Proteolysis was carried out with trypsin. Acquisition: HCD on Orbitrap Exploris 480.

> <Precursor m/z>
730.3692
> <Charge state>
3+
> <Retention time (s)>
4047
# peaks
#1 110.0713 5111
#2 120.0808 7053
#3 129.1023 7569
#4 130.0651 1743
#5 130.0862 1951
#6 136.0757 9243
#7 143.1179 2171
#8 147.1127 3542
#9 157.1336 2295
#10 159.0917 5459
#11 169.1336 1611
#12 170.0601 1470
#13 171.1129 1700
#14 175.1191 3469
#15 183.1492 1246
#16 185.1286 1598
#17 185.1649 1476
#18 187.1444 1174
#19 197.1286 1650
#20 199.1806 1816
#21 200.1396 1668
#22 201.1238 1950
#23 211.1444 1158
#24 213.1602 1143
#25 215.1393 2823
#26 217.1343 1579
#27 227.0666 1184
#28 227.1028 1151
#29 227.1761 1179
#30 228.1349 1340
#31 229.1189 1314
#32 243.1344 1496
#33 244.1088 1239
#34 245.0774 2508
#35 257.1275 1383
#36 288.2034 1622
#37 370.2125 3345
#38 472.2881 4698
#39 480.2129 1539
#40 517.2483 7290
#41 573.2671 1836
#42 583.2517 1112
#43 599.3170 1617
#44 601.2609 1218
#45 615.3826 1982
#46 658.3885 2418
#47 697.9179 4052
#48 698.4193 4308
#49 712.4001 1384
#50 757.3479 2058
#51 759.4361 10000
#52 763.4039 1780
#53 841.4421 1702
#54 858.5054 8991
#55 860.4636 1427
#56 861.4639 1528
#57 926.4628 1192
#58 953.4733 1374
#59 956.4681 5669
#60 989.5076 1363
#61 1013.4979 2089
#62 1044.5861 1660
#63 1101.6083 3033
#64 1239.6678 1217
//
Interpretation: AREIELEDPFENMGAQLVK
Confidence: 0.90
Competing matches: none
PTMs: none
Elemental formula: C95H153N25O32S
Error: +1.1 ppm
Order taken from the database: A1-E5, P9-F10, N12-M13, G14-V18
Fragment ions:
- immonium F, 120.0808
- y1-H2O, 129.1023
- y1-NH3, 130.0862
- y1, 147.1127
- b5, 599.3170
- y6, 615.3826
- b6, 712.4001
- b7, 841.4421
- y8, 860.4636
- y8 13C, 861.4639
- b8, 956.4681
- y9, 989.5076